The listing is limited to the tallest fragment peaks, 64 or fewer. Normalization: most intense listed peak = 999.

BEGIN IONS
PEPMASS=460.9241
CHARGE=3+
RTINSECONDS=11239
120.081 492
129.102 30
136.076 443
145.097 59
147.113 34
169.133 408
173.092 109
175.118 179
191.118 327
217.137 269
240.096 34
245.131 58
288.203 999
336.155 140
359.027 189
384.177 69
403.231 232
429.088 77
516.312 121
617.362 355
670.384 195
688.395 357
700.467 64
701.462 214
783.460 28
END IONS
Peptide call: LMTAYIATLDIR
Certainty: 0.99
Next best: none found
PTMs: none
Bonds covered: 7 of 11
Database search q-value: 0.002
Protein match: serine-type D-Ala-D-Ala carboxypeptidase (dacA, Q88DM2)
Neutral mass: 1379.750 Da
Stretches of unproven order: L1-M2, T3-I6
Peak identities:
m/z 288.203: y2
m/z 136.076: immonium Y
m/z 688.395: y6
m/z 617.362: y5
m/z 217.137: a2
m/z 403.231: y3
m/z 670.384: y6-18
m/z 175.118: y1
m/z 336.155: int. TAY
m/z 516.312: y4
m/z 173.092: int. TA
m/z 145.097: int. TA-28
m/z 245.131: b2

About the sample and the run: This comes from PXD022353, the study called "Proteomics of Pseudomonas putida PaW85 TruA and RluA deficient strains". The sample derives from Pseudomonas putida KT2440. Sample details: strain: PaW85 (KT2440 isogenic); material: whole cells; genotype: rluA deletion; medium: M9 glucose + casamino acids; time: mid-log phase. Cleaved with trypsin. Run on LTQ Orbitrap XL.